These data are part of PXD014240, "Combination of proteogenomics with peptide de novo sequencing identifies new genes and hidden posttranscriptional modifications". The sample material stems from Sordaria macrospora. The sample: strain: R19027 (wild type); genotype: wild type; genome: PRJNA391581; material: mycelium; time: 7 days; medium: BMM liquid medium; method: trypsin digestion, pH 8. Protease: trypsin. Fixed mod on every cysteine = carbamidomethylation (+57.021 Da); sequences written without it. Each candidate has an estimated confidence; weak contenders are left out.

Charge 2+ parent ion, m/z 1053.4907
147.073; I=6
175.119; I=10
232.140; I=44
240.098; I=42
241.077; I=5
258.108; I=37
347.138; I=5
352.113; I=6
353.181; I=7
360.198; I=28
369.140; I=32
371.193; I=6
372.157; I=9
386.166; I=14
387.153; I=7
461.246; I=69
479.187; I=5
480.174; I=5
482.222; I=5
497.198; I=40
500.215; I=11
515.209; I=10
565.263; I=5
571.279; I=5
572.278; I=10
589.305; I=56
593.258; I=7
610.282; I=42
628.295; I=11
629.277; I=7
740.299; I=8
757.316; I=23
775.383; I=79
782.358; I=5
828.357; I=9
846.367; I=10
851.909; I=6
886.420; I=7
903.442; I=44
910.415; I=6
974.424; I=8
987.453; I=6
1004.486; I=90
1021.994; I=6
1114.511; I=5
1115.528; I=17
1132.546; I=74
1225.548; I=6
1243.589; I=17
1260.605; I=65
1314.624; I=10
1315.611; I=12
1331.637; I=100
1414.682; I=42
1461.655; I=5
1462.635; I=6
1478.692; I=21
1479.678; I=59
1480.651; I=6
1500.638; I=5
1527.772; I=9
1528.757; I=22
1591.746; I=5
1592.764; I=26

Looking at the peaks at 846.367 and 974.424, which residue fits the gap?
Measured gap 128.057 versus residue mass 128.059: a match to glutamine (Q).

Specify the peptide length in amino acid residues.
The peptide is 17 residues long.

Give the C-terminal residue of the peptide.
The residue is arginine (R).

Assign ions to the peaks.
175.119 y1+
232.140 y2+
360.198 y3+
461.246 y4+
589.305 y5+
775.383 y6+
903.442 y7+
1004.486 y8+
1132.546 y9+
1260.605 y10+
1331.637 y11+
258.108 b2+
387.153 b3+
515.209 b4+
628.295 b5+
846.367 b7+
974.424 b8+
572.278 y5-NH3+
886.420 y7-NH3+
1115.528 y9-NH3+
1243.589 y10-NH3+
1314.624 y11-NH3+
1414.682 y12-CH4SO+
1461.655 y12-NH3+
1527.772 y13-CH4SO+
851.909 y14-NH3++
240.098 b2-H2O+
369.140 b3-H2O+
497.198 b4-H2O+
610.282 b5-H2O+
757.316 b6-H2O+
828.357 b7-H2O+
1500.638 b12-NH3+
347.138 int. M(ox)AQ
353.181 int. EQL-H2O
371.193 int. EQL
386.166 int. QEQ

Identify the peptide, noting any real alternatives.
EQEQLM(ox)AQQTQWQTQGR, near certain, 99%

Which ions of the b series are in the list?
b2, b3, b4, b5, b7 and b8.

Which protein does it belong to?
Cytoskeleton assembly control protein SLA2 (SMACR_05400, A0A8S8ZMF4), residues 364 to 380.

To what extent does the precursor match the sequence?
The m/z should be 1053.4871 in theory, so the error is +3.4 ppm.